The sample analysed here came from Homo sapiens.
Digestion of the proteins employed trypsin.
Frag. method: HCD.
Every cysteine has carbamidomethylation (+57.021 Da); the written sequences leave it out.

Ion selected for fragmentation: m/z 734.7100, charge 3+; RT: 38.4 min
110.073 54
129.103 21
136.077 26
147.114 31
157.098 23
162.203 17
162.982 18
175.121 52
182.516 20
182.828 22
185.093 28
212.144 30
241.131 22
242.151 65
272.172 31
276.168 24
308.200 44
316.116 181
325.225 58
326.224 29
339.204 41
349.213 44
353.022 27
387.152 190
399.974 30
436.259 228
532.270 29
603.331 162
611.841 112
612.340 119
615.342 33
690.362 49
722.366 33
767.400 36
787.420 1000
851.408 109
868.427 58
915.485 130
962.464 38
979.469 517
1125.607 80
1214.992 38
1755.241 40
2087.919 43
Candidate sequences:
#1 LQQQHSEQPPLQPSPVMTR picked at isotope +1 90%
Share of listed intensity explained: 72%; Bond coverage: 11 of 18; Protein: Torsin-1A-interacting protein 1 (TOR1AIP1, Q5JTV8); Protein positions: 130-148; Taxon: Homo sapiens; Neutral mass: 2201.108 Da (M+1 peak); Residues whose order the peaks leave open: L1-Q2, Q3-S6, P10-L11, P15-M17
Annotated peaks: {"787.420": "y7", "979.469": "b8", "436.259": "internal QPPL", "603.331": "y5", "915.485": "y8", "612.340": "y11 2+ M+1", "611.841": "y11 2+", "851.408": "b7", "1125.607": "y10", "242.151": "b2", "110.073": "H immonium", "175.121": "y1", "690.362": "y6", "308.200": "internal PPL", "339.204": "internal PLQ", "722.366": "b6", "185.093": "internal PS", "276.168": "y2", "157.098": "internal PS-CO"}